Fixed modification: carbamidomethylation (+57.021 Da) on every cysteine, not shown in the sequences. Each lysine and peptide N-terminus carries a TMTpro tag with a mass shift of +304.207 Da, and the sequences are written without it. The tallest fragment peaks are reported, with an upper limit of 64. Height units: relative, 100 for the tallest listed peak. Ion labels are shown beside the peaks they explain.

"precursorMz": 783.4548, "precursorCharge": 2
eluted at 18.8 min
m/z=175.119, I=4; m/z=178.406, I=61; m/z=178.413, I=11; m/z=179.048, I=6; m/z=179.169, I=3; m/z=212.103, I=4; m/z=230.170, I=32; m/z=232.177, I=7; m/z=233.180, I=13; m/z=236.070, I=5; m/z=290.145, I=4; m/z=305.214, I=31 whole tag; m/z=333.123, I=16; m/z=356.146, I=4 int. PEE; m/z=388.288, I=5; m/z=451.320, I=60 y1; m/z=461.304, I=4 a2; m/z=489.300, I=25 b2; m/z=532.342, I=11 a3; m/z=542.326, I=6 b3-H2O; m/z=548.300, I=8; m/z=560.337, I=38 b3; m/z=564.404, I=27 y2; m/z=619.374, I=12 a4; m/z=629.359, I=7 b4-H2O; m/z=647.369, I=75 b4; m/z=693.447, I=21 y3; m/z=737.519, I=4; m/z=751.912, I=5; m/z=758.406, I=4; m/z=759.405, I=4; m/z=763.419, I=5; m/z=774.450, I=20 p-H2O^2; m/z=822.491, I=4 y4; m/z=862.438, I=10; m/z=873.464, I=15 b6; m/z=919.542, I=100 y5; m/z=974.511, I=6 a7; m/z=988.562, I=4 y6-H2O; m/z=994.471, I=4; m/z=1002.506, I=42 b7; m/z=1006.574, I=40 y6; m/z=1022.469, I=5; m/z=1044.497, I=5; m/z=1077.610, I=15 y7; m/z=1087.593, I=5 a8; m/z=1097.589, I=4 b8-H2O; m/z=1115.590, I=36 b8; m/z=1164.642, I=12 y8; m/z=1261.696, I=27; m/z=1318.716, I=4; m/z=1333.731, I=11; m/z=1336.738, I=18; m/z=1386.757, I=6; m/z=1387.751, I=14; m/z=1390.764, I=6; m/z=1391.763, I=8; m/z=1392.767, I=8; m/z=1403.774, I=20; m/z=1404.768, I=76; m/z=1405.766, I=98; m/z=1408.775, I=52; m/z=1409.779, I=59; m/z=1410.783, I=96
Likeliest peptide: PSASPEEIK (99%)
Calculated mass: 1564.8958 Da
Error: -0.5 ppm
Share of listed intensity explained: 46%
Bond coverage: 8 of 8
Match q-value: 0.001
Order not fixed by the main ion series: none

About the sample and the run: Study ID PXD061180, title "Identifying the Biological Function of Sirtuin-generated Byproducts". Organism(s): Homo sapiens. Sample details: strain: HCT116; material: cell lysate; extract: soluble fraction after 48-58 °C heat gradient; multiplexed treatments: water control, O-acetyl-ADP-ribose, ADP-ribose, nicotinamide, NAD, AMP (1 mM each). Digestion was done with trypsin. Fragmentation by HCD; spectra measured on Orbitrap Fusion Lumos.